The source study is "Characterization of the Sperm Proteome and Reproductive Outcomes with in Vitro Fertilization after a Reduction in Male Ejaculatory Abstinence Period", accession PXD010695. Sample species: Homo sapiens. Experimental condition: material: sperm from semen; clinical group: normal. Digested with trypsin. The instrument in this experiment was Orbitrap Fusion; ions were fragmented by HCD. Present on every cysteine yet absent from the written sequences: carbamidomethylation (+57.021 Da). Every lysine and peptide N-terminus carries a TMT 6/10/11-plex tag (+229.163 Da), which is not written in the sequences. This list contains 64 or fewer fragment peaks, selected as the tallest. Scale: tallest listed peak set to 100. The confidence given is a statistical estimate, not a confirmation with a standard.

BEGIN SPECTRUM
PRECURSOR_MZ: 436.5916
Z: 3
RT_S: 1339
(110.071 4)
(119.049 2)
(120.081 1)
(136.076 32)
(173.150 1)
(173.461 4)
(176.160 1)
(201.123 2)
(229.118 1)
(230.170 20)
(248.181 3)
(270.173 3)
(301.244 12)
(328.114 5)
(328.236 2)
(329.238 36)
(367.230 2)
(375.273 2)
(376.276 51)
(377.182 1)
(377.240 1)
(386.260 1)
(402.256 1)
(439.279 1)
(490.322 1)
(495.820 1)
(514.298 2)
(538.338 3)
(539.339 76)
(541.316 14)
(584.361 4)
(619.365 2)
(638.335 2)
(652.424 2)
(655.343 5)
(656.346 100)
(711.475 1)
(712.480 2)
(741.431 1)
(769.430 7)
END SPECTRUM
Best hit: VPDDIYK
Confidence in the match: very high, 99%
Modified residues: only the fixed ones; Theoretical neutral mass: 1306.7538 Da; Precursor error: -0.7 ppm; Share of listed intensity explained: 88%; Bonds covered: 5 of 6; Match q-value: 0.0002; Observed mass: 1306.753 Da; Order not shown by the fragments: P2-D3
Labelled peaks: 136.076 (imm Y); 201.123 (int DI-CO); 229.118 (int DI); 230.170 (whole tag); 270.173 (y_2 2+); 301.244 (a_1); 328.114 (int PDD); 329.238 (b_1); 376.276 (y_1); 539.339 (y_2); 541.316 (b_3); 638.335 (b_4-H2O); 652.424 (y_3); 656.346 (b_4); 741.431 (a_5); 769.430 (b_5)